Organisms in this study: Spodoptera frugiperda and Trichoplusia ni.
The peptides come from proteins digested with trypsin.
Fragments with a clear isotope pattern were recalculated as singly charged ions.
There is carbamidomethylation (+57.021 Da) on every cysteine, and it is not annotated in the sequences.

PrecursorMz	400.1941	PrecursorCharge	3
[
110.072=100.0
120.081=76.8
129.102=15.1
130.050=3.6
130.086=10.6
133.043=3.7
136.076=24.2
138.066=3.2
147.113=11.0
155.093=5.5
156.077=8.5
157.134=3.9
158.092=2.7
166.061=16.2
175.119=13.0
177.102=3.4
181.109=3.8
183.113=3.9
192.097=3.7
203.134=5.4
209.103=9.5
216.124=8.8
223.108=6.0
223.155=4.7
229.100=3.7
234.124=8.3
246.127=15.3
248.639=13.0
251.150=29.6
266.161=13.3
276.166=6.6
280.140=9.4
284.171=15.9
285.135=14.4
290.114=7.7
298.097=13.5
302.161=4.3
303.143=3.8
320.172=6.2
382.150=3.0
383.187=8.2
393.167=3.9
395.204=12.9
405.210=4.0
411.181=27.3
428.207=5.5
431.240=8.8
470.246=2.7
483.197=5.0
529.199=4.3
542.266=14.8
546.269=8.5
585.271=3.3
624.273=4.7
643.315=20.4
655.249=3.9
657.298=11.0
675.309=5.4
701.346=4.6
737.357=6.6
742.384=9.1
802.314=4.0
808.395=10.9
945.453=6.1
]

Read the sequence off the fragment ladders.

The neutral mass calculated from the precursor m/z 400.1941 and charge 3+ is 1197.560 Da.

y ladder as read from the C-terminus, with water plus a proton (19.018) as the base:
y1 147.113: +128.095 = K
y2 284.171: +137.058 = H
y3 431.240: +147.069 = F
y4 546.269: +115.029 = D
y5 675.309: +129.040 = E
Delta mass, final y ion to intact peptide (MH+): 523.26 = residues not identified by this step

With a proton (1.007) as the starting point, the b ladder from the N-terminus reads:
b2 251.150: +250.143 = a gap that fits H + L/I (order open)
b3 411.181: +160.031 = C(+57.02)

From b 411.181, y 675.309 and the neutral mass: 113.09 = L/I

These steps get as far as [gap 250.143]CLEDFHK, leaving the gaps open. I and L are not distinguished.

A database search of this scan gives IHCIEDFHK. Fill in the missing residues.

250.143: IH, 250.143 by calculation
Peptide mass: 1197.560 Da (calculated).

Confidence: 0.99
Annotation: {"y1": 147.113, "y2": 284.171, "y3": 431.240, "y3²⁺": 216.124, "y4": 546.269, "y5": 675.309, "b2": 251.150, "b3": 411.181, "y1-H2O": 129.102, "y1-NH3": 130.086, "y2-H2O": 266.161, "y5-H2O": 657.298, "b3-H2O": 393.167, "a2": 223.155, "a3": 383.187, "int(FH)": 285.135, "int(HC)": 298.097, "imm(H)": 110.072, "imm(F)": 120.081, "imm(C(cam))": 133.043}